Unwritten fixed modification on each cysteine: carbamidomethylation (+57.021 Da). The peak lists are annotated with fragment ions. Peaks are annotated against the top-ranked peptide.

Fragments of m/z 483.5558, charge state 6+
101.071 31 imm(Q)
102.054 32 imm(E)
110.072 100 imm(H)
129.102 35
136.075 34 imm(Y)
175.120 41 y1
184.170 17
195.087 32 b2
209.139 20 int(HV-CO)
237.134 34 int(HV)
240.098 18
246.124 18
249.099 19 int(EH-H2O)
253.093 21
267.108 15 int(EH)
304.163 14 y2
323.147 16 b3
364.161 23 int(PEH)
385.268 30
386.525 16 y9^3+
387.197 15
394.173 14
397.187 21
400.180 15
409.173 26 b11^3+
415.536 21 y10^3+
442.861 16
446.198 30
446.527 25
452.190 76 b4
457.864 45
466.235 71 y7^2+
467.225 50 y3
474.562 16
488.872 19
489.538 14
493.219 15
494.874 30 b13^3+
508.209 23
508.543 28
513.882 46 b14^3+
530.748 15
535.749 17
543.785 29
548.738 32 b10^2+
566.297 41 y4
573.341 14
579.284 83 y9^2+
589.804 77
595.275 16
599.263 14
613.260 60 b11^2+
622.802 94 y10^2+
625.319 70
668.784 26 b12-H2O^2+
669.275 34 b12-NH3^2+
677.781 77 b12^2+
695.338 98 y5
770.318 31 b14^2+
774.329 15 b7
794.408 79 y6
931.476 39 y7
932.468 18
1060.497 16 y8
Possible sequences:
- HGQEQGHHGQEEQGLSPEHVEVYER [secure, 99%]
Formula: C121H178N40O44 | Monoisotopic mass: 2895.2921 Da | Matched intensity: 68% | Bond coverage: 19 of 24 | From protein: Protamine-2 (PRM2, P04554) | Residues: 22-46 | Order not fixed by the main ion series: H1-G2, Q5-H7, H8-Q10

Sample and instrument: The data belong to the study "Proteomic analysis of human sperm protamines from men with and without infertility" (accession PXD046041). Taxon: Homo sapiens. The sample: material: sperm; extract: acid-extracted protamines, gel bands of protamine 1 and 2. The digestion used trypsin. Analysis was carried out on Orbitrap Fusion Lumos.